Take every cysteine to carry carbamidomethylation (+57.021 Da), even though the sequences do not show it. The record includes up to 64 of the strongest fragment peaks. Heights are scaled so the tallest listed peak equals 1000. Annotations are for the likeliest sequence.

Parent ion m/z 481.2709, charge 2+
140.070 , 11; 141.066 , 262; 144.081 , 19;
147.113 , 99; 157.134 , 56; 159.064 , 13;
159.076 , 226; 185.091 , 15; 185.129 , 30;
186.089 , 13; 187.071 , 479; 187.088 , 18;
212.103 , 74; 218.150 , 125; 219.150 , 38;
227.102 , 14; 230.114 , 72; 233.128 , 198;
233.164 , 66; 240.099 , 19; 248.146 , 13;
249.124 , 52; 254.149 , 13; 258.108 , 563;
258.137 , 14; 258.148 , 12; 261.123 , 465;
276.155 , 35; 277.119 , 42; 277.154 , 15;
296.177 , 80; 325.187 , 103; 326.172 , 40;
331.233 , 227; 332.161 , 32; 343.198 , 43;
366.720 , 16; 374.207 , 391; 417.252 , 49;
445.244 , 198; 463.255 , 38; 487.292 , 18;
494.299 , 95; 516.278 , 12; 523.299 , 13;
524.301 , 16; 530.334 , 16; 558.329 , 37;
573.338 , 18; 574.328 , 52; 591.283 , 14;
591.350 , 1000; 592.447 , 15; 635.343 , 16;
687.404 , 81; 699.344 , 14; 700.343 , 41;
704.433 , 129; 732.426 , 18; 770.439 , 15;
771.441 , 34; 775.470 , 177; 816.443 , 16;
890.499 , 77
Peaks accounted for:
147.113	y1 +K
218.150	y2 +A
331.233	y3 +L
494.299	y4 +Y
591.350	y5 +P
296.177	y5²⁺
704.433	y6 +L
775.470	y7 +A
890.499	y8 +D
187.071	b2 +AD
258.108	b3 +A
574.328	y5-NH3
687.404	y6-NH3
240.099	b3-H2O
159.076	a2
230.114	a3
157.134	int. AL-CO
185.129	int. AL
233.128	int. PY-CO
261.123	int. PY
277.154	int. YL
374.207	int. LPY
445.244	int. ALPY
487.292	int. LPYL
219.150	y2 M+1
Possible identities:
* ADALPYLAK (99%)
Molecular formula: C45H72N10O13; Mass error: -0.8 ppm; Matched intensity: 79%; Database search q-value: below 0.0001; Source protein: AMP-ligase (Bd3151, Q6MIK4); Protein positions: 130-138; Precursor neutral mass: 960.527 Da; Order taken from the database: none

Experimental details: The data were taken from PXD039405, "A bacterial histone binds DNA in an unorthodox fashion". Sample conditions: organism: Bdellovibrio bacteriovorus; material: cells; extract: whole cell extract; method: Q Exactive, HCD, 120 min gradient. The digest was prepared with trypsin. Fragmentation was done with HCD.